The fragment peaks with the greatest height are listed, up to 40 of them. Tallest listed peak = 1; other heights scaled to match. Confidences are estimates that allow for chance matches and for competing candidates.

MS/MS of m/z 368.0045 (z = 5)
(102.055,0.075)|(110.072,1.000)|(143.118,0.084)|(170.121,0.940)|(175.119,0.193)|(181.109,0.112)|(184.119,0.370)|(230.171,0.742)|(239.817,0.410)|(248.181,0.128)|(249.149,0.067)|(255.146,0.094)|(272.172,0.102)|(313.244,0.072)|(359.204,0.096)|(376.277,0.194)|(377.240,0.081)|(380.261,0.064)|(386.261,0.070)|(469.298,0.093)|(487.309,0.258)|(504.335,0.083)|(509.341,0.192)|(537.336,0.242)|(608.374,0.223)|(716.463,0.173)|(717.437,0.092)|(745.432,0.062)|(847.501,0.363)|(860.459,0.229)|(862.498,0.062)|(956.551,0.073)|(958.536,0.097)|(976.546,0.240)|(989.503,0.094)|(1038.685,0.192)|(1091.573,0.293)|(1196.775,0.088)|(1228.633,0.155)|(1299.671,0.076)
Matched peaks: {"175.119": "y1", "272.172": "y2", "359.204": "y3", "716.463": "y4", "847.501": "y5", "976.546": "y6", "1091.573": "y7", "1228.633": "y8", "1299.671": "y9", "184.119": "b1(2+)", "537.336": "b3", "608.374": "b4", "745.432": "b5", "249.149": "b5(3+)", "860.459": "b6", "989.503": "b7", "255.146": "y2-NH3", "958.536": "y6-H2O", "509.341": "a3", "717.437": "a5", "102.055": "imm E", "110.072": "imm H", "230.171": "cleaved tag"}
Possible peptides:
  [TMT6plex]-HGLAHDEMK[TMT6plex]SPR - almost certain
Elemental formula: C73[13C]8H132N22[15N]2O22S; Theoretical neutral mass: 1834.9878 Da; Precursor mass error: -0.9 ppm; Share of listed intensity explained: 64%; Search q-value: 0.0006; From protein: Thyroid hormone receptor-associated protein 3 (THRAP3, Q9Y2W1)

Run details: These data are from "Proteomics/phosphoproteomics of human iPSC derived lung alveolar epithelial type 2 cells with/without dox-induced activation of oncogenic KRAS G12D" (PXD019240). Organism(s): Homo sapiens. The sample: strain: iPSC line with NKX2-1 GFP and SFTPC tdTomato reporters; material: iPSC-derived alveolar epithelial type 2 cells; genotype: doxycycline-inducible KRAS G12D in AAVS1; extract: whole proteome; tmt mix: doxycycline vs vehicle. Proteins were digested with trypsin. Measurements were performed with Q Exactive HF-X as the instrument. These are deconvoluted peaks, so an ion of higher charge, the precursor included, can appear at its 1+ m/z.